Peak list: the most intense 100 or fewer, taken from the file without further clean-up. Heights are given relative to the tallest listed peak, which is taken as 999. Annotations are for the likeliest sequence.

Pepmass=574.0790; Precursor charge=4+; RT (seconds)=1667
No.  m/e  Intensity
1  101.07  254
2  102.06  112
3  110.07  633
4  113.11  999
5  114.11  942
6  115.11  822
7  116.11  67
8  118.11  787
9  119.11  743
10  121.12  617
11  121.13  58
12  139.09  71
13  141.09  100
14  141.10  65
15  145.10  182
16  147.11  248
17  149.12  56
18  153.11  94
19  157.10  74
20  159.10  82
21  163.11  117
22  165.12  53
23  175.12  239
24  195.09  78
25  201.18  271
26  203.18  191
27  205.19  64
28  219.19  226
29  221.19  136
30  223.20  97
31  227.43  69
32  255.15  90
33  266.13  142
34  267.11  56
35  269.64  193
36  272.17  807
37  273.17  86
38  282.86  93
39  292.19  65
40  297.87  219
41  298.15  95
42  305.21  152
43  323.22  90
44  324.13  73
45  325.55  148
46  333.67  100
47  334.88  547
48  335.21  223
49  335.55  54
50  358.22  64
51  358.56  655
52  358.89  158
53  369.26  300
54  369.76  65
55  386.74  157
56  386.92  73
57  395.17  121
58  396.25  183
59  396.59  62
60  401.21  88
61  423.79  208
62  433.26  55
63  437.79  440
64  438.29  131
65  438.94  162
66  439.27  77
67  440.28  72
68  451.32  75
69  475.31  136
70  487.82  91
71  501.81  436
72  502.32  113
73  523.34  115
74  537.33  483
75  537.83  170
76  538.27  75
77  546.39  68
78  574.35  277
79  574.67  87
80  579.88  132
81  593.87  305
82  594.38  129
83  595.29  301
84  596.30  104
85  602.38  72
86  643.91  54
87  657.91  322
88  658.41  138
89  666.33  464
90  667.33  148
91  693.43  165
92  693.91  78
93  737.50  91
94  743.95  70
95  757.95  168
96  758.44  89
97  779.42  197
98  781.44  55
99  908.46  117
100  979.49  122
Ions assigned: 175.12 -> y_1; 272.17 -> y_2; 401.21 -> y_3; 538.27 -> y_4; 269.64 -> y_4^2+; 595.29 -> y_5; 298.15 -> y_5^2+; 666.33 -> y_6; 333.67 -> y_6^2+; 779.42 -> y_7; 908.46 -> y_8; 979.49 -> y_9; 737.50 -> b_1; 369.26 -> b_1^2+; 437.79 -> b_2^2+; 292.19 -> b_2^3+; 501.81 -> b_3^2+; 334.88 -> b_3^3+; 537.33 -> b_4^2+; 358.56 -> b_4^3+; 593.87 -> b_5^2+; 396.25 -> b_5^3+; 657.91 -> b_6^2+; 438.94 -> b_6^3+; 693.43 -> b_7^2+; 757.95 -> b_8^2+; 255.15 -> y_2-NH3; 195.09 -> int GH; 266.13 -> int HQ; 267.11 -> int HE; 324.13 -> int GHE; 395.17 -> int AGHE; 101.07 -> immonium Q; 102.06 -> immonium E; 110.07 -> immonium H; 305.21 -> intact tag; 113.11 -> reporter ion; 114.11 -> reporter ion; 115.11 -> reporter ion; 116.11 -> reporter ion; 118.11 -> reporter ion; 119.11 -> reporter ion; 121.12 -> reporter ion; 273.17 -> y_2 13C; 335.21 -> b_3^3+ 13C; 335.55 -> b_3^3+ 13C2; 358.89 -> b_4^3+ 13C; 369.76 -> b_1^2+ 13C; 396.59 -> b_5^3+ 13C; 438.29 -> b_2^2+ 13C; 439.27 -> b_6^3+ 13C; 502.32 -> b_3^2+ 13C; 537.83 -> b_4^2+ 13C; 594.38 -> b_5^2+ 13C; 596.30 -> y_5 13C; 658.41 -> b_6^2+ 13C; 667.33 -> y_6 13C; 758.44 -> b_8^2+ 13C
Leading candidate: [iTRAQ8plex]-K[iTRAQ8plex]HQALQAEIAGHEPR
Estimated confidence: near certain
Modifications: an iTRAQ 8-plex tag on the N-terminus and an iTRAQ 8-plex tag on K1; Calculated monoisotopic mass: 2292.2912 Da; Intensity explained: 77%; Measured neutral mass: 2292.287 Da

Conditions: Derived from Capra hircus. The sample: strain: Anhui white goat; material: ovary; itraq mix: prepubertal and pubertal ovaries. The protein sample was treated with trypsin for digestion. What were the spectra measured on? Q Exactive HF.